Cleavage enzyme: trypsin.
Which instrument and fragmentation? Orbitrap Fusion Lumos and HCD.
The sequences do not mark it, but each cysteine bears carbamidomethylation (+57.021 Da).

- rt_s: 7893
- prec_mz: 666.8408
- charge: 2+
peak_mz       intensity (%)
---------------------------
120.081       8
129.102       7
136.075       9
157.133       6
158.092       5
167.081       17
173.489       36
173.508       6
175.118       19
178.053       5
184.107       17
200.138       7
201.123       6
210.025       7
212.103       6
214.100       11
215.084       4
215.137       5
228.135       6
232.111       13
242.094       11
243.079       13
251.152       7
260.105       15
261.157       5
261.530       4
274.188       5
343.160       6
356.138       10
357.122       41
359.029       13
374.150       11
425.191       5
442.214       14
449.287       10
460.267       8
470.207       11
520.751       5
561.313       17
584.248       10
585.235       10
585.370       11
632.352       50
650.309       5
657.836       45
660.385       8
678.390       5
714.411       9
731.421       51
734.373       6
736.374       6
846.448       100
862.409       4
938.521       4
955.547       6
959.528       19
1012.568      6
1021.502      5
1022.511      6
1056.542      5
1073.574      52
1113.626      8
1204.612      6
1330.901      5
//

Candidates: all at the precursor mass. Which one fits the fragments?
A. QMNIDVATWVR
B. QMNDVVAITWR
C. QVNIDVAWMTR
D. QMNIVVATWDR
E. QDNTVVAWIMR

Candidate A. A count of matched b and y ions gives 12 for A, 6 for B, 3 for C, 7 for D and 2 for E.

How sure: 99%
Assignments: 158.092 y1-NH3; 175.118 y1; 200.138 NI-CO internal; 228.135 NI internal; 232.111 a2; 242.094 b2-H2O; 243.079 b2-NH3; 260.105 b2; 274.188 y2; 343.160 NID internal; 356.138 b3-H2O; 357.122 b3-NH3; 374.150 b3; 460.267 y3; 470.207 b4-NH3; 561.313 y4; 584.248 b5-H2O; 585.235 b5-NH3; 632.352 y5; 657.836 p-H2O²⁺; 731.421 y6; 846.448 y7; 959.528 y8; 1056.542 y9-NH3; 1073.574 y9; 1204.612 y10